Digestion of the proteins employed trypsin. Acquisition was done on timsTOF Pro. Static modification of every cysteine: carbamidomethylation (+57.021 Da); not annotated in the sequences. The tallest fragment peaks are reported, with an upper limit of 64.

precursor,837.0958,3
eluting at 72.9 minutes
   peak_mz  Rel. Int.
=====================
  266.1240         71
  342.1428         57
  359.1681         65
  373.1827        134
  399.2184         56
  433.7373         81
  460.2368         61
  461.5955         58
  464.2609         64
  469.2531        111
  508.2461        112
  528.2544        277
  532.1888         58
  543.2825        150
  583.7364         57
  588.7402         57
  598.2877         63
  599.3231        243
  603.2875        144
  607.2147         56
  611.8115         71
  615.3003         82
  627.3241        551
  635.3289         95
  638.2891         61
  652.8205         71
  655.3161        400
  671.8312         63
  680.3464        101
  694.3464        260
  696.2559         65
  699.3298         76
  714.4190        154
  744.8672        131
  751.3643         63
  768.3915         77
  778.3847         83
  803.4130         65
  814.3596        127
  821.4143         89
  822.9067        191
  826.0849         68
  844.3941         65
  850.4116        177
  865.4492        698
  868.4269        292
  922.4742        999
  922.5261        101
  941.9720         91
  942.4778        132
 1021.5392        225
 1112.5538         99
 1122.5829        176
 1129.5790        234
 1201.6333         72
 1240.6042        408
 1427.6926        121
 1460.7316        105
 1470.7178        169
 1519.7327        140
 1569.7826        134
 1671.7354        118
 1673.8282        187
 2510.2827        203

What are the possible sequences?
YAGVHVPGSPFQFTVGPLGEGGAHK (high)

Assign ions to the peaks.
266.1240: int. GAH
373.1827: b4-H2O
469.2531: y5
528.2544: b5
598.2877: y6
599.3231: a6
611.8115: b12-H2O^2
627.3241: b6
635.3289: y13^2
638.2891: y7-NH3
655.3161: y7
694.3464: b13^2
744.8672: b14^2
751.3643: y8-NH3
768.3915: y8
821.4143: y16^2
822.9067: b16^2
850.4116: b9-H2O
865.4492: y9
868.4269: b9
922.4742: y10
941.9720: y19^2
942.4778: y19^2 13C
1021.5392: y11
1112.5538: b11
1122.5829: y12
1129.5790: y23-NH3^2
1240.6042: b12
1470.7178: b14-H2O
1569.7826: b15-H2O

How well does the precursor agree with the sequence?
Computed m/z 837.0923, giving +4.2 ppm error.

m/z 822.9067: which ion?
The peak at m/z 822.9067 is b16^2: the first 16 residues (YAGVHVPGSPFQFTVG), charge 2+.

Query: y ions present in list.
y5, y6, y7, y8, y9, y10, y11, y12, y13, y16 and y19.

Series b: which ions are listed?
b5, b6, b9, b11, b12, b13, b14 and b16.